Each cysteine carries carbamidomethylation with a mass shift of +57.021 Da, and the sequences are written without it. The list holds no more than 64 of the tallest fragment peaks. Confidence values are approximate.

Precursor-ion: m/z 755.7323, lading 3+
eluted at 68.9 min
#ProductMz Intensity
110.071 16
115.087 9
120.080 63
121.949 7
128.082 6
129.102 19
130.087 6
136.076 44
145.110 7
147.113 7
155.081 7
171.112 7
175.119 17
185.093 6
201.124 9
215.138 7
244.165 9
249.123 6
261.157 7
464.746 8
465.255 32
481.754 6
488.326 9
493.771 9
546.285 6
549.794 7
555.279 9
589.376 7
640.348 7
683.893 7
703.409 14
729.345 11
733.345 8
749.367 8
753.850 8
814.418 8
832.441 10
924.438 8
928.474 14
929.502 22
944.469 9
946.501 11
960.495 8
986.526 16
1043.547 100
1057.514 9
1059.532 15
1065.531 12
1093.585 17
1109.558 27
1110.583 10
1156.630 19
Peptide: EFRLP(ox)TTTFIGGPENTLSLR (possible, 60%)
Fragment ions: 1043.547 (y10) | 120.080 (F immonium) | 465.255 (y8²⁺) | 1109.558 (b9) | 929.502 (y8) | 1156.630 (y11) | 175.119 (y1) | 986.526 (y9) | 703.409 (y6) | 832.441 (y7) | 944.469 (b8-H2O) | 555.279 (b9²⁺) | 488.326 (y4) | 201.124 (internal-LS) | 493.771 (y9²⁺) | 261.157 (internal-FI) | 155.081 (internal-GP) | 640.348 (b11²⁺) | 171.112 (internal-IG) | 215.138 (internal-TL) | 589.376 (y5) | 546.285 (b9-H2O²⁺) | 481.754 (b8²⁺) | 249.123 (a2)

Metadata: Organisms in this study: Homo sapiens and Mus musculus. The sample: strain: C57BL/6; material: cerebellum; genotype: wild type; extract: whole tissue lysate (8 M urea); method: Orbitrap Exploris 480. Protease for the digest: trypsin. Precursor fragmentation: HCD.